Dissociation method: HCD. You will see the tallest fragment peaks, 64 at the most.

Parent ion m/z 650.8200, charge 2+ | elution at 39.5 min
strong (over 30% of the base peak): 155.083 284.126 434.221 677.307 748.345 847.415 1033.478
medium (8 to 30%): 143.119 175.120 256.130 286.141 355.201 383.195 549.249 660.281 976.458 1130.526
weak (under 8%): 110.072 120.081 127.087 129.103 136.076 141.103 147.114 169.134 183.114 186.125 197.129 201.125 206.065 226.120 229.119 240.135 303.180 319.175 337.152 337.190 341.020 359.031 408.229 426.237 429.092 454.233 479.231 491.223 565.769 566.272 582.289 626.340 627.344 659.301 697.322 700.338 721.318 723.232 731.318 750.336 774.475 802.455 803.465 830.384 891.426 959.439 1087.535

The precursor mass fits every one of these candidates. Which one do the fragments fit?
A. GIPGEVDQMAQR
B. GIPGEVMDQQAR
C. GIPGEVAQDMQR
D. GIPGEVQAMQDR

C = GIPGEVAQDMQR. For the b and y ions, the match counts are 9 for A, 8 for B, 12 for C and 9 for D.

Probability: 90%
Interpreted peaks:
127.087 internal-PG-CO
143.119 a2
155.083 internal-PG
175.120 y1
201.125 internal-EV-CO
229.119 internal-EV
284.126 internal-PGE
286.141 internal-GEV
303.180 y2
383.195 internal-PGEV
426.237 a5
434.221 y3
454.233 b5
549.249 y4
565.769 y10²⁺
566.272 y10²⁺ isotope
582.289 internal-PGEVAQ
659.301 y5-H2O
660.281 y5-NH3
677.307 y5
731.318 y6-NH3
748.345 y6
830.384 y7-NH3
847.415 y7
959.439 y8-NH3
976.458 y8
1033.478 y9
1130.526 y10